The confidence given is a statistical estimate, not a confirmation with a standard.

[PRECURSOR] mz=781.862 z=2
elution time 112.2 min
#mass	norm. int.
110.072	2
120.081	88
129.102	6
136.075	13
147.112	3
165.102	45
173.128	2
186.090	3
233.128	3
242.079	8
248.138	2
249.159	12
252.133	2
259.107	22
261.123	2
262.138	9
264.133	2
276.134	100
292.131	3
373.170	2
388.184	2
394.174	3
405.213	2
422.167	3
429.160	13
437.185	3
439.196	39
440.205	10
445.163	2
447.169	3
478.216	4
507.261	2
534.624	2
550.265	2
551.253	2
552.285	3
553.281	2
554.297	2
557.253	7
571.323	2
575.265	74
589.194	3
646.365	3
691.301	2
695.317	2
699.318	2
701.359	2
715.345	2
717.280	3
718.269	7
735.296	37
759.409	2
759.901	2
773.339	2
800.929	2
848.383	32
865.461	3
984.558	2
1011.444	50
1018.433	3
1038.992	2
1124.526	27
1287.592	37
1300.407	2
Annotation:
- y(1) +K, 147.112
- y(2) +D, 262.138
- y(4) +SE, 478.216
- y(5) +P, 575.265
- y(6) +C[+57.0215], 735.296
- y(7) +L, 848.383
- y(8) +Y, 1011.444
- y(9) +L, 1124.526
- y(10) +Y, 1287.592
- b(2) +FQ, 276.134
- b(3) +Y, 439.196
- b(4) +L, 552.285
- b(5) +Y, 715.345
- y(1)-H2O, 129.102
- y(3)-H2O, 373.170
- y(5)-H2O, 557.253
- y(6)-H2O, 717.280
- y(6)-NH3, 718.269
- y(11)-H2O²⁺, 699.318
- b(2)-NH3, 259.107
- b(3)-NH3, 422.167
- a(2), 248.138
- internal-QY-CO, 264.133
- internal-QY, 292.131
- internal-QYL, 405.213
- internal-PSED, 429.160
- internal-YLC[+57.0215], 437.185
- internal-LYLC[+57.0215], 550.265
- immonium F, 120.081
- immonium Y, 136.075
Possible peptides: {"FQYLYLC[+57.0215]PSEDK": "99%"}
Modified residues: carbamidomethylation on C7
Elemental formula: C72H103N15O22S
Calculated monoisotopic mass: 1561.7123 Da
Intensity explained: 80%
Protein match: SR-related and CTD-associated factor 4 (SCAF4, O95104)
Protein positions: 96-107
Species: Homo sapiens

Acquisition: In terms of species, the sample is from Homo sapiens. Experimental condition: strain: K562; treatment: none (nuclear proteome); extract: nuclear extract, FASP digest; method: label-free, SAX fractionation; fraction: SAX pH 5. Fragment ions were generated by HCD.